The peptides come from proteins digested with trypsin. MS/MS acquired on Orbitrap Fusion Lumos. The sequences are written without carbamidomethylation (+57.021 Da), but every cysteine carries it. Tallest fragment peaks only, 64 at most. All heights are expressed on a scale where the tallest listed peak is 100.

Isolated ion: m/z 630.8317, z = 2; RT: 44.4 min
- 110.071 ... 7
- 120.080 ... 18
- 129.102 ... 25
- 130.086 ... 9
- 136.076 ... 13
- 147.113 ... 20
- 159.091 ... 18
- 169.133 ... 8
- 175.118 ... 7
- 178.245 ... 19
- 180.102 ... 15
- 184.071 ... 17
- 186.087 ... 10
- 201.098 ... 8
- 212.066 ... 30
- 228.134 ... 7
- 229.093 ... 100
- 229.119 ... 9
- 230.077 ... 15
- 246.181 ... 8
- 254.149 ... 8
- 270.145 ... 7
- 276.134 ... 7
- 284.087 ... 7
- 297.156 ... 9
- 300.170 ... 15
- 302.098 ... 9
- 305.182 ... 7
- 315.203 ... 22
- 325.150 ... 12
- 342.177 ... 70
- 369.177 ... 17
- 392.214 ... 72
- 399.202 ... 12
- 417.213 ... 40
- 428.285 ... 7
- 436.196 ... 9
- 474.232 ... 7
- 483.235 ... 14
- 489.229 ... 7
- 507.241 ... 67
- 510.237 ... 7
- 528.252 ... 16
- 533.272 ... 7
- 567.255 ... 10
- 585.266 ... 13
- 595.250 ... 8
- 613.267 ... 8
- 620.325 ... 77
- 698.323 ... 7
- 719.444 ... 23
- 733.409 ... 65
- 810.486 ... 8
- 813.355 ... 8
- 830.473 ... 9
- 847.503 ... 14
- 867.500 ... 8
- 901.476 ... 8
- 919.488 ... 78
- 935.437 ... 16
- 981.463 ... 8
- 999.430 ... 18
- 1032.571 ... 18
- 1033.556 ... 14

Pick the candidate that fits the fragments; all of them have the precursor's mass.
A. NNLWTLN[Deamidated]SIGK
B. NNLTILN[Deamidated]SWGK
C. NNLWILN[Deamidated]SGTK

C - NNLWILN[Deamidated]SGTK. Series b and y, matched ions: 7 for A, 5 for B and 11 for C.

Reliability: 99%
Assigned peaks: 129.102: y_1-H2O; 130.086: y_1-NH3; 147.113: y_1; 159.091: imm(W); 201.098: a_2; 212.066: b_2-NH3; 228.134: int. NL; 229.093: b_2; 229.119: int. LN[Deamidated]; 300.170: int. LW; 305.182: y_3; 325.150: b_3-NH3; 342.177: b_3; 392.214: y_4; 489.229: y_5-H2O; 507.241: y_5; 528.252: b_4; 620.325: y_6; 733.409: y_7; 901.476: y_8-H2O; 919.488: y_8; 1032.571: y_9